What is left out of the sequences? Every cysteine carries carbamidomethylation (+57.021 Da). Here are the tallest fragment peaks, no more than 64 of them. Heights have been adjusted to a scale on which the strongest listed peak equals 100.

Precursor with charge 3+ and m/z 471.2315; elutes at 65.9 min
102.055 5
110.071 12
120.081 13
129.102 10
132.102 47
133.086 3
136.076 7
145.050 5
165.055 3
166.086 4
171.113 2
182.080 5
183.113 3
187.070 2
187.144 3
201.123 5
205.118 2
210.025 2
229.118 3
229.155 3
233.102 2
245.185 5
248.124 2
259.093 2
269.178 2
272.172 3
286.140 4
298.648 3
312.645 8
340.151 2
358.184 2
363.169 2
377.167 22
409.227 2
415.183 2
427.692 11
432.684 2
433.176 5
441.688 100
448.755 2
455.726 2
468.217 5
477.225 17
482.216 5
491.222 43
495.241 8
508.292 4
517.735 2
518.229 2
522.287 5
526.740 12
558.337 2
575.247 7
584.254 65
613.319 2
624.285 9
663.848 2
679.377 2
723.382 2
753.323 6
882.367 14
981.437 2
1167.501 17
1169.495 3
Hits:
#1 RSNHEEEVADLL (confident)
Modified residues: none
Chemical formula: C58H94N18O23
Explained intensity: 75%
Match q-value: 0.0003
Protein: Neurofilament medium polypeptide (NEFM, P07197)
Protein positions: 235-246
Observed mass: 1410.673 Da
Order not shown by the fragments: R1-N3
Annotated peaks: 132.102 -> y1; 245.185 -> y2; 358.184 -> b3; 495.241 -> b4; 248.124 -> b4^2; 624.285 -> b5; 312.645 -> b5^2; 753.323 -> b6; 377.167 -> b6^2; 882.367 -> b7; 441.688 -> b7^2; 981.437 -> b8; 491.222 -> b8^2; 526.740 -> b9^2; 1167.501 -> b10; 584.254 -> b10^2; 432.684 -> b7-H2O^2; 433.176 -> b7-NH3^2; 482.216 -> b8-H2O^2; 517.735 -> b9-H2O^2; 518.229 -> b9-NH3^2; 575.247 -> b10-H2O^2; 171.113 -> internal VA; 187.070 -> internal AD; 201.123 -> internal EV-CO; 229.118 -> internal EV; 259.093 -> internal EE; 286.140 -> internal VAD; 415.183 -> internal EVAD; 102.055 -> imm E; 110.071 -> imm H

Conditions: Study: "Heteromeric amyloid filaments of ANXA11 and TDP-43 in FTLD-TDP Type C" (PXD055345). Species: Homo sapiens. Digestion enzyme: chymotrypsin. Acquisition details: instrument Q Exactive Plus, fragmentation HCD.